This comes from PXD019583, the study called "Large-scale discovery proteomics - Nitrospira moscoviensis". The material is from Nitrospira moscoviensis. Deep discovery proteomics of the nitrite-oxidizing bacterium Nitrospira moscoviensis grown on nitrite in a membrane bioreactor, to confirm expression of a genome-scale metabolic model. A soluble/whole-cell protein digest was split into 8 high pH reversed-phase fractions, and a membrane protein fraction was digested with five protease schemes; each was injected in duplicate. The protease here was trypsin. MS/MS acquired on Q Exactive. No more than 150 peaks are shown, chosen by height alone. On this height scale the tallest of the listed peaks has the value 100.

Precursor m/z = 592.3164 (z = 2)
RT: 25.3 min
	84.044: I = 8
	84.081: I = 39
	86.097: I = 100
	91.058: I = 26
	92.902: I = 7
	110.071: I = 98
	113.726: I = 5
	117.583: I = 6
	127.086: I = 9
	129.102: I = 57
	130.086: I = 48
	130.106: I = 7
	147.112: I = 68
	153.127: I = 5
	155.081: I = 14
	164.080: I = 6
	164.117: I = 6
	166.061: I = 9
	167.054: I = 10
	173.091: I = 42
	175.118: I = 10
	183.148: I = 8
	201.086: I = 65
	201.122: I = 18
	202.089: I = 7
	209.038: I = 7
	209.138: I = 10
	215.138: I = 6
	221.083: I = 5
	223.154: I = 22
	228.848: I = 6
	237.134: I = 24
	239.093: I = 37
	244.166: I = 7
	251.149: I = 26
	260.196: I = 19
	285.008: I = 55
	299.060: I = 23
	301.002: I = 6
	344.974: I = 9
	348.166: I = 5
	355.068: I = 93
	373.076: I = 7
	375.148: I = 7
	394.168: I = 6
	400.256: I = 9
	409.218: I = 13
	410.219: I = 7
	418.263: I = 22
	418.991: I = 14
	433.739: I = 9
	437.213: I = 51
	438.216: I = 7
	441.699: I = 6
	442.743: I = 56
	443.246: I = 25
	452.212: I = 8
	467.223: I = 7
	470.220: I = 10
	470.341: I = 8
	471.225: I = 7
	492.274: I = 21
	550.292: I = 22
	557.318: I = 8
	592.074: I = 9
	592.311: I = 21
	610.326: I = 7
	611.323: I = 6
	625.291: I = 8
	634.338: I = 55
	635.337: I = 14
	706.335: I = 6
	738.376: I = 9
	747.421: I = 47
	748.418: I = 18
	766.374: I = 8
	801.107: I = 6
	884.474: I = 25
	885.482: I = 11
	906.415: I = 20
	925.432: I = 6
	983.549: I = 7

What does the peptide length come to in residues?
11 amino acid residues.

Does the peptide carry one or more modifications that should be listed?
Negative.

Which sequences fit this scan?
AEVHITDGTIK, firm, 99%

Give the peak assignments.
  147.11 y1 +K
  260.20 y2 +I
  418.26 y4 +GT
  634.34 y6 +TD
  747.42 y7 +I
  884.47 y8 +H
  442.74 y8++
  983.55 y9 +V
  492.27 y9++
  201.09 b2 +AE
  437.21 b4 +VH
  550.29 b5 +I
  766.37 b7 +TD
  129.10 y1-H2O
  130.09 y1-NH3
  400.26 y4-H2O
  433.74 y8-H2O++
  906.42 b9-H2O
  173.09 a2
  409.22 a4
  738.38 a7
  209.14 int VH-CO
  215.14 int IT
  223.15 int HI-CO
  237.13 int VH
  251.15 int HI
  375.15 int TDGT
  467.22 int HITD
  84.04 E-H2O immonium
  84.08 K-NH3 immonium
  86.10 L/I immonium
  110.07 H immonium
  130.11 y1-H2O isotope
  202.09 b2 isotope
  410.22 a4 isotope
  438.22 b4 isotope
  443.25 y8++ isotope
  635.34 y6 isotope
  748.42 y7 isotope
  885.48 y8 isotope

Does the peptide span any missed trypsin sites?
No site was missed.

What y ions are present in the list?
y1, y2, y4, y6, y7, y8 and y9.

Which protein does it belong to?
Uncharacterized protein (NITMOv2_3179, A0A0K2GF44), residues 2 to 12.

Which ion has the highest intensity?
For m/z 86.097, the assignment is L/I immonium: the immonium ion of leucine or isoleucine.